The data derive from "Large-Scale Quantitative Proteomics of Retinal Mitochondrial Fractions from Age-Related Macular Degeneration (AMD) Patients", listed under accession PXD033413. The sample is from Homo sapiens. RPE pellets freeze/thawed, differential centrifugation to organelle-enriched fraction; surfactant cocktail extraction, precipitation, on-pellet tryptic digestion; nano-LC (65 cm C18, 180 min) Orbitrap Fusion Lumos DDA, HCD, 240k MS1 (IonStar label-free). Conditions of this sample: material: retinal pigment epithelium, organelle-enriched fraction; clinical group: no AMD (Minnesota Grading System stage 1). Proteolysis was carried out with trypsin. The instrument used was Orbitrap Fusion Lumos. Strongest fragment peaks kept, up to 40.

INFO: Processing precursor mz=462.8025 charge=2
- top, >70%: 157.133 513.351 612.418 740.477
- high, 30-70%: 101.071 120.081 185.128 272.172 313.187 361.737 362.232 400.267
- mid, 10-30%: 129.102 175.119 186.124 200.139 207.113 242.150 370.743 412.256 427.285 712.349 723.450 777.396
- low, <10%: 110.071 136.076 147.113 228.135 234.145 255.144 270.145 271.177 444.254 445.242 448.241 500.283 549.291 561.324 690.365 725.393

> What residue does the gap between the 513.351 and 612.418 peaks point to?
Gap: 99.067 | Match: valine (V) | Residue mass: 99.068

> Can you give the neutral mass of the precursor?
923.590 Da. Working: subtract the proton mass 1.00728 from the m/z, then multiply by 2.

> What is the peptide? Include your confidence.
ALQVLKPR
Probability correct: 99%

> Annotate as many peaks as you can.
y(1) at 175.119, y(2) at 272.172, y(3) at 400.267, y(4) at 513.351, y(5) at 612.418, y(6) at 740.477, y(6)²⁺ at 370.743, y(7)²⁺ at 427.285, b(2) at 185.128, b(3) at 313.187, b(4) at 412.256, y(2)-NH3 at 255.144, y(6)-NH3 at 723.450, y(6)-NH3²⁺ at 362.232, a(2) at 157.133, internal QV-CO at 200.139, internal QV at 228.135, internal LQ at 242.150, immonium Q at 101.071
Probably co-isolated: FSELTAEK, 2+, precursor 462.74. Ions: y(1) at 147.113, y(4) at 448.241, y(5) at 561.324, y(6) at 690.365, y(7) at 777.396